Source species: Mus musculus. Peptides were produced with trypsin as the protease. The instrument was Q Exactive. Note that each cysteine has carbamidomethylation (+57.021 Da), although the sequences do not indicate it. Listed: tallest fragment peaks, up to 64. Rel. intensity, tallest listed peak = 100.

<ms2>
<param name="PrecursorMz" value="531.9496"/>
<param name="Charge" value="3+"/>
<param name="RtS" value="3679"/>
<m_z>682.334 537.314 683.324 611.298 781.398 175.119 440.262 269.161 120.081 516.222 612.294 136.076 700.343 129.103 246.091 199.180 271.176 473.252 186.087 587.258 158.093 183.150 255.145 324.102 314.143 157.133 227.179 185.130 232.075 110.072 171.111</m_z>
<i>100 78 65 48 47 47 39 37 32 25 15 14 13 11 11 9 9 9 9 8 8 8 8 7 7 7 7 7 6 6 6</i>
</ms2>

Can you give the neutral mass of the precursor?
The value is 1592.827 Da, the product of (m/z − 1.00728) and 3.

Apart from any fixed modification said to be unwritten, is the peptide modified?
No, there is none to report.

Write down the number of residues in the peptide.
Residue count: 14.

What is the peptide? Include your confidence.
MNAQAIALVACYLR [0.99]

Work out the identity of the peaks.
136.08 immonium Y | 157.13 internal-AI-28 | 158.09 y1-17 | 171.11 internal-VA | 175.12 y1 | 185.13 internal-AI | 186.09 internal-NA | 232.08 internal-AC | 246.09 b2 | 271.18 y2-17 | 314.14 internal-NAQ | 324.10 internal-CY | 516.22 b5 | 611.30 y4 | 682.33 y5 | 700.34 b7 | 781.40 y6

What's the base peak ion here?
Peak m/z 682.334 -> y5: the last 5 residues (ACYLR), charge 1+.

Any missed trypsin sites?
Missed sites: 0.